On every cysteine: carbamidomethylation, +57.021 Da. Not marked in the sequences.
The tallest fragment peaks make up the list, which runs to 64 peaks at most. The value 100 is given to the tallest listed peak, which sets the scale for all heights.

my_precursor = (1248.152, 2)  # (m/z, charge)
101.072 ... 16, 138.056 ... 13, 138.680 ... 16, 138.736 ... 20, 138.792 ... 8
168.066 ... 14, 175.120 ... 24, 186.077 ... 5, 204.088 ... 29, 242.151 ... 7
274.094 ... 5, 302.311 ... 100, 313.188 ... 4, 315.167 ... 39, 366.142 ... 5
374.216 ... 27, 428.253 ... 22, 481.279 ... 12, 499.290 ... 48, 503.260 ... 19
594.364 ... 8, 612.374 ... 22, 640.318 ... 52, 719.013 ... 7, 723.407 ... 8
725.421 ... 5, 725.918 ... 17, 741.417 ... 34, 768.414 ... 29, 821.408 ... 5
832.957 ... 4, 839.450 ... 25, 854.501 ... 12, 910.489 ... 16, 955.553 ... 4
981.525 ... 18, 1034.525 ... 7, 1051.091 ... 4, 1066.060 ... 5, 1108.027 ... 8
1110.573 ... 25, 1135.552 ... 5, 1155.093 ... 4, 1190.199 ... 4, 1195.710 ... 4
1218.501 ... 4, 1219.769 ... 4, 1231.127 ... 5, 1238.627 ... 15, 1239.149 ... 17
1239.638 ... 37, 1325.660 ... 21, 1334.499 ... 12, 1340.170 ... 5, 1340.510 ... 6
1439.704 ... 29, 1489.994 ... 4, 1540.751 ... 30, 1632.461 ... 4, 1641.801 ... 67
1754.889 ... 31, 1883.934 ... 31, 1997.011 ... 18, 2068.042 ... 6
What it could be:
1. SVQLAIEITTNSQEAAAKHEAQR 99%
Modifications: none
Explained intensity: 71%
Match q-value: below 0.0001
Protein: Major vault protein (MVP, A0A3Q1MFD0)
Protein's organism: Bos taurus
Residues the ladder does not order: S1-V2, A21-Q22
Interpreted peaks:
- Q immonium, 101.07
- y1, 175.12
- internal QL, 242.15
- internal QLA, 313.19
- b3, 315.17
- y3, 374.22
- b4, 428.25
- b5-H2O, 481.28
- b5, 499.29
- y4, 503.26
- b6-H2O, 594.36
- b6, 612.37
- y5, 640.32
- b7-H2O, 723.41
- b7, 741.42
- y6, 768.41
- y15++, 821.41
- y7, 839.45
- b8, 854.50
- y8, 910.49
- b9, 955.55
- y9, 981.53
- y19++, 1034.53
- y10, 1110.57
- y21++, 1155.09
- y11, 1238.63
- precursor-H2O++, 1239.15
- precursor-NH3++, 1239.64
- y12, 1325.66
- y13, 1439.70
- y14, 1540.75
- y15, 1641.80
- y16, 1754.89
- y17, 1883.93
- y18, 1997.01
- y19, 2068.04

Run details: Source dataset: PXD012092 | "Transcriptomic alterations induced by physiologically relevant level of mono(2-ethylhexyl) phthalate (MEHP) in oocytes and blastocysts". Species: Bos taurus. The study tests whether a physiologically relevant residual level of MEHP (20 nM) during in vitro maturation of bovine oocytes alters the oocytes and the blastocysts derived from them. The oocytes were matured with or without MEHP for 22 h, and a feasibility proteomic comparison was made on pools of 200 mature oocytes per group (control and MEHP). Sample details: material: in vitro matured oocytes (pool of 200). Proteins were subjected to digestion with trypsin. Mass spectrometer: Q Exactive.